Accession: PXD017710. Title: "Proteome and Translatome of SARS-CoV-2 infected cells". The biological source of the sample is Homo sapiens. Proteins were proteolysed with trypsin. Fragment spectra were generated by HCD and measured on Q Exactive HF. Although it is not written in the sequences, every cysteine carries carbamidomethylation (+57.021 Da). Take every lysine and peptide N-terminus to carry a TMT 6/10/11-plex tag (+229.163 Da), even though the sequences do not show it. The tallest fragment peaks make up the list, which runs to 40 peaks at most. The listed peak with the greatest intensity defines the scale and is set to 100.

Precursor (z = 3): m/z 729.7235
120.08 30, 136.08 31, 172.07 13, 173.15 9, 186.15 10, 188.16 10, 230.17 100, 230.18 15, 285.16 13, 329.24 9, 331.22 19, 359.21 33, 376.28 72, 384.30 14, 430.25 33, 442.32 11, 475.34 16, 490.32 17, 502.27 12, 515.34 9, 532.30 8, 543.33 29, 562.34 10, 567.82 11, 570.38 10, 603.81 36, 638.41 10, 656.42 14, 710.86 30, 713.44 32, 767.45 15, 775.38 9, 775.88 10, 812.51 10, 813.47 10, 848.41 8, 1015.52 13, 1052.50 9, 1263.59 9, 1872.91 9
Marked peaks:
376.28: y1
475.34: y2
638.41: y3
767.45: y4
359.21: b1
430.25: b2
543.33: b3
656.42: b4
713.44: b5
812.51: b6
331.22: a1
515.34: a3
285.16: internal GVQ
136.08: immonium Y
230.17: tag ion
Proposed sequence: EALLGVQEDVDEYVK and a sodium ion in place of a proton (+21.982 Da), position not fixed by the fragments - 90%
Protein: Reticulocalbin-2 (RCN2, Q14257) | Residues: 42-56 | Organism: Homo sapiens | Neutral mass: 2186.149 Da